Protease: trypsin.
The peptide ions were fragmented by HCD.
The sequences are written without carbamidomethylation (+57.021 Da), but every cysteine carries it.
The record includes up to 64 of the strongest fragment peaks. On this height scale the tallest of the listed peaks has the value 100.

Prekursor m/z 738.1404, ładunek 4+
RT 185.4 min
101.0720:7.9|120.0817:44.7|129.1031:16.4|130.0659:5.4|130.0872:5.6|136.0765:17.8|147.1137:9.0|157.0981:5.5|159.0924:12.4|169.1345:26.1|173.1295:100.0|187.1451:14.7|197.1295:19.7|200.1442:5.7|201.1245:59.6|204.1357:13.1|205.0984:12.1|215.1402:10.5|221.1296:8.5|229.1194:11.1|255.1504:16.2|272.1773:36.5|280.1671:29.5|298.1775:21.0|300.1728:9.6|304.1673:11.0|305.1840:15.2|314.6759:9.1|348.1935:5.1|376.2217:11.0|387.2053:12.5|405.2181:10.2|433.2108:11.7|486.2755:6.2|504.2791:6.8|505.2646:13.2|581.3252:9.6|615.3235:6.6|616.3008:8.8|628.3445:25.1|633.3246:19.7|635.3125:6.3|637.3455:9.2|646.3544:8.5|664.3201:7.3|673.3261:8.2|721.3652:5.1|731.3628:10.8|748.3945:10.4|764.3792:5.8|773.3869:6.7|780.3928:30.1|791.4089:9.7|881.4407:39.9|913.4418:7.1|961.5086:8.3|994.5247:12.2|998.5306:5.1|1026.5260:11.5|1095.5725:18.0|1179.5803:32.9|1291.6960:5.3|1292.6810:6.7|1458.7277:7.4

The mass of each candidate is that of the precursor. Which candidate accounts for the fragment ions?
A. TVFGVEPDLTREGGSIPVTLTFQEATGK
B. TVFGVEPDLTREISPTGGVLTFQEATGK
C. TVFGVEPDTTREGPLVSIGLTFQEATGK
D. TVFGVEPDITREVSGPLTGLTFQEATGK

A, peptide TVFGVEPDLTREGGSIPVTLTFQEATGK.

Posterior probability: 0.99
Peak labels: 101.0720 Q immonium; 120.0817 F immonium; 129.1031 y1-H2O; 130.0872 y1-NH3; 147.1137 y1; 157.0981 internal-GV; 169.1345 internal-PV-CO; 173.1295 a2; 187.1451 internal-LT-CO; 197.1295 internal-PV; 201.1245 b2; 204.1357 y2; 205.0984 internal-FG; 215.1402 internal-LT; 229.1194 internal-VE; 280.1671 internal-SIP-H2O; 298.1775 internal-SIP; 304.1673 internal-VFG; 305.1840 y3; 348.1935 b3; 376.2217 y4; 387.2053 b4-H2O; 405.2181 b4; 433.2108 internal-FGVE; 486.2755 b5-H2O; 504.2791 b5; 505.2646 y5; 616.3008 y6-NH3; 633.3246 b6; 637.3455 y12-H2O++; 646.3544 y12++; 764.3792 b15-H2O++; 773.3869 b15++; 780.3928 y7; 881.4407 y8; 994.5247 y9; 1095.5725 y10; 1291.6960 y12; 1292.6810 y25-H2O++; 1458.7277 b14